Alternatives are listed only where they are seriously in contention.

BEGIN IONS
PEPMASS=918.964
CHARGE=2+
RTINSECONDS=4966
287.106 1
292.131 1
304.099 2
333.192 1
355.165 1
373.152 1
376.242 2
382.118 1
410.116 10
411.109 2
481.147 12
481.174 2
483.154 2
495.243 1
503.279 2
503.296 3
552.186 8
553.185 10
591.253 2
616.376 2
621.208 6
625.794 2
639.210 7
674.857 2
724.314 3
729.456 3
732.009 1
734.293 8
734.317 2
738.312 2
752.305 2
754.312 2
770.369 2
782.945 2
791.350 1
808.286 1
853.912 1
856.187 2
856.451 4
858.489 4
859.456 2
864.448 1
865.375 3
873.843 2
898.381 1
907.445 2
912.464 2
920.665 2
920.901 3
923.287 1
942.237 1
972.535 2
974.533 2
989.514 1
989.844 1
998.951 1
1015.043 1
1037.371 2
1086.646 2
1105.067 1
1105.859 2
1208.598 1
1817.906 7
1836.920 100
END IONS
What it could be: {"C[Pyro-carbamidomethyl]EHAASIINELLQSIR": "75%"}
Measured neutral mass: 1835.913 Da
Peak annotations: 503.296 -> y4, 616.376 -> y5, 729.456 -> y6, 858.489 -> y7, 972.535 -> y8, 782.945 -> y14++, 410.116 -> b3, 481.147 -> b4, 552.186 -> b5, 639.210 -> b6, 752.305 -> b7, 865.375 -> b8, 621.208 -> b6-H2O, 734.293 -> b7-H2O, 382.118 -> a3, 1836.920 -> precursor

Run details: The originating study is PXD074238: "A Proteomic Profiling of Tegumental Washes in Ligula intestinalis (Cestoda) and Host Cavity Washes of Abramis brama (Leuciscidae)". Experimental condition: extract: PBS wash with protease inhibitors. The protein sample was treated with trypsin for digestion. Acquisition instrument: timsTOF Pro.